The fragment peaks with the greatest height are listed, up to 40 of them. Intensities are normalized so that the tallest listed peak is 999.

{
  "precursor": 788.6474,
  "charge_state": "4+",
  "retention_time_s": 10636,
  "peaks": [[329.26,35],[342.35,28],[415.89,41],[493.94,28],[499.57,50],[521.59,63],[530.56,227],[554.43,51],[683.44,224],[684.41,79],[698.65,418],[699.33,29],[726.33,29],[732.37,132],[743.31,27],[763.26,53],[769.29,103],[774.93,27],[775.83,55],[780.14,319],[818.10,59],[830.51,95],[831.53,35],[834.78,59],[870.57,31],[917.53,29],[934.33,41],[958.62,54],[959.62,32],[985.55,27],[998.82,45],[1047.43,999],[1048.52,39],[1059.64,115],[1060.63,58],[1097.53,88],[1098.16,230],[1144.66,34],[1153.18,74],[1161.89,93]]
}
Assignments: 998.82 -> y(16)++, 1047.43 -> y(17)++, 698.65 -> y(17)+++, 1097.53 -> y(18)++, 732.37 -> y(18)+++, 1161.89 -> y(19)++, 329.26 -> b(1), 554.43 -> b(3), 683.44 -> b(4), 830.51 -> b(5), 958.62 -> b(6), 1059.64 -> b(7), 530.56 -> b(7)++, 684.41 -> b(4) iso1, 831.53 -> b(5) iso1, 959.62 -> b(6) iso1, 1060.63 -> b(7) iso1
Likeliest peptide: [TMT6plex]-VPQEFQTPEQATELVHQLQEDYHR, probability 90%
Chemical formula: C136[13C]4H212N37[15N]O45; Bonds covered: 7 of 23; Protein match: Microtubule organization protein AKNA (AKNA, Q7Z591); Species: Homo sapiens; Measured neutral mass: 3150.560 Da

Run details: In terms of species, the sample is from Homo sapiens. Sample details: run type: fraction series; strain: Jurkat; material: cells; health: T-cell acute lymphoblastic leukemia cell line; time: 4 hours; tmt channels: vehicle (DMSO) x3, ALV1 1 µM, ALV2 1 µM; fraction: 14. Proteolysis was carried out with trypsin. Measured on Orbitrap Fusion Lumos (CID). MS2 resolution: low (0.5 m/z tolerance).